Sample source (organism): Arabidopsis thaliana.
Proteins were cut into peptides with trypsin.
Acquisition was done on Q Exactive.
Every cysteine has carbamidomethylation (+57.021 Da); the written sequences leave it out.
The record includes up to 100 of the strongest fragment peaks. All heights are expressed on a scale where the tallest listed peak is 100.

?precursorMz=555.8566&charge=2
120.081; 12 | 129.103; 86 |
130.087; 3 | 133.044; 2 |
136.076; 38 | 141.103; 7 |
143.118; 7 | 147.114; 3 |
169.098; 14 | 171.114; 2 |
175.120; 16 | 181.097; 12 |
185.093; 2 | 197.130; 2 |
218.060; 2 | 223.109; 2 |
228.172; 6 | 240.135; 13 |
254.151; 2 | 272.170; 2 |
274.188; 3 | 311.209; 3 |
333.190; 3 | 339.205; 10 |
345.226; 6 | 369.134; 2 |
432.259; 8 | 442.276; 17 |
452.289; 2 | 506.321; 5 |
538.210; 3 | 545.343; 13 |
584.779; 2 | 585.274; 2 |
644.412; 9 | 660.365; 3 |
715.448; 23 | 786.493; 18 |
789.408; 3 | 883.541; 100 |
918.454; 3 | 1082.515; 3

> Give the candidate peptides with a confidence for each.
VKPAAVIVGTR
ID confidence: 99%

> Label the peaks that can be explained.
141.10 is internal PA-CO | 143.12 is internal AV-CO | 169.10 is internal PA | 171.11 is internal AV | 175.12 is y(1) | 228.17 is b(2) | 240.14 is internal PAA | 333.19 is y(3) | 339.21 is internal PAAV | 432.26 is y(4) | 442.28 is y(9)(2+) | 452.29 is internal PAAVI | 506.32 is y(10)(2+) | 545.34 is y(5) | 644.41 is y(6) | 715.45 is y(7) | 786.49 is y(8) | 883.54 is y(9)

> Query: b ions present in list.
b2.

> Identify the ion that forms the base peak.
m/z 883.541 is assigned as y(9), that is, the last 9 residues (PAAVIVGTR), charge 1+.

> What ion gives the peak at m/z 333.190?
The peak at m/z 333.190 belongs to y(3), i.e. the last 3 residues (GTR), charge 1+.

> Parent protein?
Adenine nucleotide alpha hydrolases-like superfamily protein (RD2, Q94II5), residues 133 to 143 (shared; other genes: 2).